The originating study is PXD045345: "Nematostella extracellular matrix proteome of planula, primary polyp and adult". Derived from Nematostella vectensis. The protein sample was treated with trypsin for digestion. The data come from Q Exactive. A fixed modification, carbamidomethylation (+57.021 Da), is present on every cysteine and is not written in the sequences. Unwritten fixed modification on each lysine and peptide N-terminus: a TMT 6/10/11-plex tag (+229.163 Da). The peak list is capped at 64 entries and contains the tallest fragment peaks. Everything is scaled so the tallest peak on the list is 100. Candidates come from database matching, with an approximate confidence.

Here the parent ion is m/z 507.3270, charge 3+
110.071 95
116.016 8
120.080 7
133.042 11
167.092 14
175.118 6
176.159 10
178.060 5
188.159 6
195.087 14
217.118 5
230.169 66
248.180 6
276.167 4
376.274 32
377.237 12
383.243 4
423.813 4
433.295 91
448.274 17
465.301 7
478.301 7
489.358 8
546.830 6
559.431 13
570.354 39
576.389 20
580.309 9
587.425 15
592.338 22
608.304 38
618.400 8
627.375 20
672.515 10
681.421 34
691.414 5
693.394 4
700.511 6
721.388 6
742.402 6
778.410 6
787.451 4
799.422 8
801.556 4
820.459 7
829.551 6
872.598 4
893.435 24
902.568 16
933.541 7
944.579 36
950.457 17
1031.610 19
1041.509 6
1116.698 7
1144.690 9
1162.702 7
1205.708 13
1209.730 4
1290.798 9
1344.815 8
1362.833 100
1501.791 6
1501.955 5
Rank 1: KISDEIK - highly likely, 90%
Modifications: only the fixed ones
Formula: C60[13C]12H125N12[15N]3O19
Calculated mass: 1518.9590 Da
Mass error: +0.1 ppm
Matched intensity: 22%
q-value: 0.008
Measured neutral mass: 1518.959 Da
What each peak is: 230.169: whole tag; 376.274: y1; 489.358: y2; 559.431: a1; 587.425: b1; 618.400: y3; 672.515: a2; 700.511: b2; 820.459: y5; 902.568: b4; 933.541: y6; 1031.610: b5; 1116.698: a6; 1144.690: b6